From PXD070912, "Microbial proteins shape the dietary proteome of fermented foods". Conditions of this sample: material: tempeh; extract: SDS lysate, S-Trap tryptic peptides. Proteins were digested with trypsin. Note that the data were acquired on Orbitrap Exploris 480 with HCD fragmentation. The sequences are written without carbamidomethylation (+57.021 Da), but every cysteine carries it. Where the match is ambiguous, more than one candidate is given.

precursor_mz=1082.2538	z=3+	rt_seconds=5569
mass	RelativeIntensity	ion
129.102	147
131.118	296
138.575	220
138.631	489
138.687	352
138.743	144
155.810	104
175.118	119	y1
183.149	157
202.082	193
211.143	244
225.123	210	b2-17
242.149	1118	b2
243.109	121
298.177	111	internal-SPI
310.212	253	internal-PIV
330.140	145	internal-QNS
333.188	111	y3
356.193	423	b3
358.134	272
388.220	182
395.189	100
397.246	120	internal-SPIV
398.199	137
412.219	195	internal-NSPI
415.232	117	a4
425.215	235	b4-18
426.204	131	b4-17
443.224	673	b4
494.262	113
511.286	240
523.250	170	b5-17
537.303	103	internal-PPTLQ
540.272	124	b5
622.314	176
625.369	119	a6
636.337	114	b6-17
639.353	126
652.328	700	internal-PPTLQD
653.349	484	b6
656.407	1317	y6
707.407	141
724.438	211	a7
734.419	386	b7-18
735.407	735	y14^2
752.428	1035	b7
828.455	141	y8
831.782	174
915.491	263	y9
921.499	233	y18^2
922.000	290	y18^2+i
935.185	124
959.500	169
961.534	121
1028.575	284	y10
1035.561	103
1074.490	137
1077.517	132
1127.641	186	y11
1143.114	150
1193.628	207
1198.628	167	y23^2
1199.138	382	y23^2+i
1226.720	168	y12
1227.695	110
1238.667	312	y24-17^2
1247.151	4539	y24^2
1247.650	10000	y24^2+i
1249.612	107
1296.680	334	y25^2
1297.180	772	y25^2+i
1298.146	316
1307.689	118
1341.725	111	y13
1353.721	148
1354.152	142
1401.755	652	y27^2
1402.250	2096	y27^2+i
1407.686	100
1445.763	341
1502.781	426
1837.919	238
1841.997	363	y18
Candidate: LQNSPIVPPTLQDPTSSKDVVISGDPLISAR
Probability: 0.99
Modified residues: none | Theoretical neutral mass: 3243.7351 Da | Cleavages seen: 18 of 30 | Precursor neutral mass: 3243.740 Da | Order taken from the database: L1-Q2, P9-D13, P14-S17, G24-D25, P26-I28, S29-A30